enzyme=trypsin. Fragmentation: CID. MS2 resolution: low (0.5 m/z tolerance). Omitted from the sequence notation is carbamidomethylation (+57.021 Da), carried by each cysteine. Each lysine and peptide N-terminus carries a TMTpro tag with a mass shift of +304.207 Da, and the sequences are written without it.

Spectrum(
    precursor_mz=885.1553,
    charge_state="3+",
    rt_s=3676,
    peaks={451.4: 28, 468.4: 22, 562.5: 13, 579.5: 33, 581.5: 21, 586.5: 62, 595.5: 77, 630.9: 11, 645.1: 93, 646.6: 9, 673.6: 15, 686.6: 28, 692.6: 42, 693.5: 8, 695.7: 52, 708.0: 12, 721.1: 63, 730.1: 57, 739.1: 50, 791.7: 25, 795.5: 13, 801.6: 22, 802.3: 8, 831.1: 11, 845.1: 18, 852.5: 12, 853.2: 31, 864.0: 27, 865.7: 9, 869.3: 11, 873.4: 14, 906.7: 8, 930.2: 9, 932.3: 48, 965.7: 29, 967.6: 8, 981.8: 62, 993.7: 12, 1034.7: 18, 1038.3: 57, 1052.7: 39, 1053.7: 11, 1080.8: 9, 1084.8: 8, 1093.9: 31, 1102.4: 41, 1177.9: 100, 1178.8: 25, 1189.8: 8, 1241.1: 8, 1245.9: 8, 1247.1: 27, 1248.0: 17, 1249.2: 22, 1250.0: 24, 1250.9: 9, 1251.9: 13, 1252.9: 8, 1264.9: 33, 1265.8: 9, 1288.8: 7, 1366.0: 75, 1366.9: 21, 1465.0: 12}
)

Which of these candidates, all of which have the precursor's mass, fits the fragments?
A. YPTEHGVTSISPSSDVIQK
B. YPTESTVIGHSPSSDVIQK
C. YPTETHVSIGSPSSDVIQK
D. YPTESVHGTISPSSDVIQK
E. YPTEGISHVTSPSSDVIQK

E.

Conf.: high, 99%
Fragment assignments: 451.4 y1, 579.5 y2, 692.6 y3, 791.7 y4, 906.7 y5, 993.7 y6, 1080.8 y7, 1177.9 y8, 1264.9 y9, 1366.0 y10, 1465.0 y11, 801.6 y12++, 845.1 y13++, 930.2 y15++, 1093.9 y18++, 468.4 b1, 795.5 b4, 852.5 b5, 965.7 b6, 1052.7 b7, 1189.8 b8, 595.5 b8++, 1288.8 b9, 645.1 b9++, 695.7 b10++, 739.1 b11++, 831.1 b13++, 932.3 b15++, 981.8 b16++, 1038.3 b17++, 1102.4 b18++, 562.5 y2-NH3, 1084.8 y18-H2O++, 1034.7 b7-H2O, 686.6 b10-H2O++, 865.7 b14-H2O++, 693.5 y3 isotope, 1053.7 b7 isotope, 1178.8 y8 isotope, 1265.8 y9 isotope, 1366.9 y10 isotope